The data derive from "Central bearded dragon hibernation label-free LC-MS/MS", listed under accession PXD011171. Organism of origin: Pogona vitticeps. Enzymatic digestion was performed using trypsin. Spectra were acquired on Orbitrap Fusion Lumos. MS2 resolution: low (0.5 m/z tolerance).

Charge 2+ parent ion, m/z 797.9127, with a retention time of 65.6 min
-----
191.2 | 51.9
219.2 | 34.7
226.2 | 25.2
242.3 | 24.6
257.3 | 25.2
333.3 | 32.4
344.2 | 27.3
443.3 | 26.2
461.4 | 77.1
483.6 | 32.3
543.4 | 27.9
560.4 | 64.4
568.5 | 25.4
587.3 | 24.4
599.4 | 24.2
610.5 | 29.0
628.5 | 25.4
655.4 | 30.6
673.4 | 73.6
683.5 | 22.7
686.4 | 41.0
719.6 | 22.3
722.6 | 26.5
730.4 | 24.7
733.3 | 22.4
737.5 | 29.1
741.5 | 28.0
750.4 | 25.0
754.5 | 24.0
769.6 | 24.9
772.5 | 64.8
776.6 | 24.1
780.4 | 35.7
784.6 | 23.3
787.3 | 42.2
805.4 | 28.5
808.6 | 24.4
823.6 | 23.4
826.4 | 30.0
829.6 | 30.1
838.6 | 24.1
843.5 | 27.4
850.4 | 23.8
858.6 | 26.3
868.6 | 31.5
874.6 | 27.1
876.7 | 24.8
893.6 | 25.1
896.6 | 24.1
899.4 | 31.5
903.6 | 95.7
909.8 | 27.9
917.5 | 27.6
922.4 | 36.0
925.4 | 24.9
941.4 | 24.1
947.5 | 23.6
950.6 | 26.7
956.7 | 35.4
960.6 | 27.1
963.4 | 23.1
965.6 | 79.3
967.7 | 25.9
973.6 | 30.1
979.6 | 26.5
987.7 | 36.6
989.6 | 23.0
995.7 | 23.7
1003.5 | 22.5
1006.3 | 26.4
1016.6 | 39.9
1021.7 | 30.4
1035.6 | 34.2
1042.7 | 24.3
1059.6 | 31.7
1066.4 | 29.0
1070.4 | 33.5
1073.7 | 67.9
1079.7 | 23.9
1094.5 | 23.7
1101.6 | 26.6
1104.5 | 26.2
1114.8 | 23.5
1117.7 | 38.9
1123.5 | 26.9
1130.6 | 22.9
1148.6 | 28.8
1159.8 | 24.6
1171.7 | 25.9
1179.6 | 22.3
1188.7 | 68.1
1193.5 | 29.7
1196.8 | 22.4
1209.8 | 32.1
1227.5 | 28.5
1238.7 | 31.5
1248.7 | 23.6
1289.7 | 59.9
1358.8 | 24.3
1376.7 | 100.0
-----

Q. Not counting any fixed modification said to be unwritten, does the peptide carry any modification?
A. Modifications to report: none.

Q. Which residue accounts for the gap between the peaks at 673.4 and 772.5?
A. The gap is 99.1, which matches valine (V), residue mass 99.1.

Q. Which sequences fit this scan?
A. SMSTDGLMVLVGAKSV
Confidence: very high
Could also be: none

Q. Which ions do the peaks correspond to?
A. y14 at 1376.7, y9 at 903.6, y5 at 461.4, y7 at 673.4, y12 at 1188.7, y11 at 1073.7, y8 at 772.5, y6 at 560.4, y13 at 1289.7, a2 at 191.2, y10 at 1016.6, b9 at 922.4, b2 at 219.2, b10 at 1035.6, y3 at 333.3, b8-H2O at 805.4, y12-NH3 at 1171.7, y14-H2O at 1358.8, y8-H2O or y15^2 at 754.5

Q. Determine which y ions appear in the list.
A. y3, y5, y6, y7, y8, y9, y10, y11, y12, y13 and y14.

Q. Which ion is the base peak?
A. The ion y14 accounts for m/z 1376.7: the last 14 residues (STDGLMVLVGAKSV), charge 1+.